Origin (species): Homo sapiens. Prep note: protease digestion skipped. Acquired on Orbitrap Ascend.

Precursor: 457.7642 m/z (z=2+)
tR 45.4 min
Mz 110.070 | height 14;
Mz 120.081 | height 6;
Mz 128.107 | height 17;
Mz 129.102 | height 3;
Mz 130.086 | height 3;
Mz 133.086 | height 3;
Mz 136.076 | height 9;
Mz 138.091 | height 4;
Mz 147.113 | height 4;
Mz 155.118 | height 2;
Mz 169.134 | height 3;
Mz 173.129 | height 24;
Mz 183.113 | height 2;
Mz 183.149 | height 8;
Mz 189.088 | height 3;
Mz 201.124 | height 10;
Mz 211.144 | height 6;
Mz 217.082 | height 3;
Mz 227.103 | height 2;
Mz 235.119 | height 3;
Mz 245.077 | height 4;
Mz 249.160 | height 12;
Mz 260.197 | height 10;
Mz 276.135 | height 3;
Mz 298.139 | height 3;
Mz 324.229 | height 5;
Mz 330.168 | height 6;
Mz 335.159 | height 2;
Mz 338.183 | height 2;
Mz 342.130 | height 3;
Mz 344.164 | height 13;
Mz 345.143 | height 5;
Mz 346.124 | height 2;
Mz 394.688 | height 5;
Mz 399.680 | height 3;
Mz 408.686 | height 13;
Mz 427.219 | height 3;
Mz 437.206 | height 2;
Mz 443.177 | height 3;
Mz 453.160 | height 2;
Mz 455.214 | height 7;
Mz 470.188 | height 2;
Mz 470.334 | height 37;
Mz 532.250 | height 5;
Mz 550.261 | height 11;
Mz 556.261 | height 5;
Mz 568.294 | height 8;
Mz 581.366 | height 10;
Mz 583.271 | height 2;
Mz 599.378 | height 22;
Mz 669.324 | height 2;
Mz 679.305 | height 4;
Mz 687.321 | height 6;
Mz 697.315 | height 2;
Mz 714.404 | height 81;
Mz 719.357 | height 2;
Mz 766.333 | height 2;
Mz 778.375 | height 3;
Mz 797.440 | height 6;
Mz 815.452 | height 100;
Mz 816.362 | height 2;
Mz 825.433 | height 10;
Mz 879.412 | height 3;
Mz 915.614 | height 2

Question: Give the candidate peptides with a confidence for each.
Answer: VTDEPLLK (0.99)

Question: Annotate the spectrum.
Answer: y1-H2O (129.102); y1-NH3 (130.086); y1 (147.113); a2 (173.129); b2-H2O (183.113); internal PL-CO (183.149); internal TD-CO (189.088); b2 (201.124); internal PL (211.144); internal TD (217.082); internal EP (227.103); internal DE (245.077); y2 (260.197); b3-H2O (298.139); internal PLL (324.229); internal DEP (342.130); internal TDE (346.124); internal TDEP (443.177); internal DEPL (455.214); y4 (470.334); y5-H2O (581.366); y5 (599.378); y6 (714.404); y7-H2O (797.440); y7 (815.452)

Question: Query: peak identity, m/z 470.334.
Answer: The m/z 470.334 peak is y4, meaning the last 4 residues (PLLK), charge 1+.

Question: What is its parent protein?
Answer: Intermembrane lipid transfer protein VPS13C (VPS13C, Q709C8), residues 1500 to 1507.